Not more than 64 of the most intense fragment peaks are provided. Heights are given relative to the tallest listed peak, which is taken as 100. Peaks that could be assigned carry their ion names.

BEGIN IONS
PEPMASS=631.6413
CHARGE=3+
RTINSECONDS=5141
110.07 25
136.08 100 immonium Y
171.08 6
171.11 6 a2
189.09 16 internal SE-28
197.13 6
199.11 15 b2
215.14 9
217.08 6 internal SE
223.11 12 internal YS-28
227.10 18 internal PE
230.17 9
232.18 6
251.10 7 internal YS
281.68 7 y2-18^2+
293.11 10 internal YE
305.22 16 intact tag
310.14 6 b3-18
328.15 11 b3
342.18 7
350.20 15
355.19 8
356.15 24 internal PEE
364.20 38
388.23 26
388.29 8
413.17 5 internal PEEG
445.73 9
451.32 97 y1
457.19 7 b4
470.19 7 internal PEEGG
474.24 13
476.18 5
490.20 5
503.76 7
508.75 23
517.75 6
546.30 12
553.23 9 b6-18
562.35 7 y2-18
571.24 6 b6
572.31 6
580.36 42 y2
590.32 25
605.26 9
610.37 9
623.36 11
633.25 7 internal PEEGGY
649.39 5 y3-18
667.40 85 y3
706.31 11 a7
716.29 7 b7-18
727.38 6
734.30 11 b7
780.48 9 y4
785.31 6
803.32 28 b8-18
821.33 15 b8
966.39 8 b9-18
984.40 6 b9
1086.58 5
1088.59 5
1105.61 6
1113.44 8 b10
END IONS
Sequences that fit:
1. TPEEGGYSYEISEK(+304.21): 0.99
PTMs: a TMTpro tag on K14; Calculated monoisotopic mass: 1891.9012 Da; Precursor error: +0.5 ppm; Bond coverage: 11 of 13; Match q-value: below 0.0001; Residues the ladder does not order: T1-P2

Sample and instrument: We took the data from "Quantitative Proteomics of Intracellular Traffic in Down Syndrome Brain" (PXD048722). The sample material stems from Mus musculus. Recorded for this sample: strain: Ts65Dn x B6C3F1 offspring; material: cerebral cortex synaptic fraction; extract: Triton-insoluble synaptic fraction. The peptides come from proteins digested with trypsin. For these measurements the instrument was Orbitrap Fusion.